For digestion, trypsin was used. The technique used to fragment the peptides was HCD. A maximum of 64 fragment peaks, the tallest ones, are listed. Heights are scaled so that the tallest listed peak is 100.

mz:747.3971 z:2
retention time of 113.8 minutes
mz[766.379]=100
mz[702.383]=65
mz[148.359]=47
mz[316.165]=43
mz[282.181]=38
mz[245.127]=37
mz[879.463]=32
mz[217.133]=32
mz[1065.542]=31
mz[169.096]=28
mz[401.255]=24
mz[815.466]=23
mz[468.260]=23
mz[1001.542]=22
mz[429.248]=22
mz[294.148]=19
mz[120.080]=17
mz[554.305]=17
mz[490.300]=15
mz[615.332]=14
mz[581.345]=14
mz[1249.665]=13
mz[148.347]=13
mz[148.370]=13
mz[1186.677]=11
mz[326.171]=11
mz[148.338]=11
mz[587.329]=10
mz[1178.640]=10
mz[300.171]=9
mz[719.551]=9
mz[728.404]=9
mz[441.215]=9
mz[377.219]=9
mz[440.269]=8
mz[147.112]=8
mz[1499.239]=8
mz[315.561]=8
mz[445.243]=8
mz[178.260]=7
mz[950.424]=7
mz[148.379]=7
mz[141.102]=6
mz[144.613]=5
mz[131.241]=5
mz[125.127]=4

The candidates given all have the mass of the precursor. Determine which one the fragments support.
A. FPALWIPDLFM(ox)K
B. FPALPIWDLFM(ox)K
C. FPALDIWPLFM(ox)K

A, peptide FPALWIPDLFM(ox)K.

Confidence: very strong, 99%
What each peak is: y1 (147.112) | y2 (294.148) | y3 (441.215) | y4 (554.305) | y6 (766.379) | y7 (879.463) | y8 (1065.542) | y9 (1178.640) | y10 (1249.665) | b2 (245.127) | b3 (316.165) | b4 (429.248) | b5 (615.332) | b6 (728.404) | y3-64 (377.219) | y4-64 (490.300) | y6-64 (702.383) | y7-64 (815.466) | y8-64 (1001.542) | a2 (217.133) | a4 (401.255) | a5 (587.329) | internal PA-28 (141.102) | internal PA (169.096) | internal PAL (282.181) | internal LW (300.171) | internal IPD (326.171) | internal PALW (468.260) | internal PALWI (581.345) | immonium F (120.080)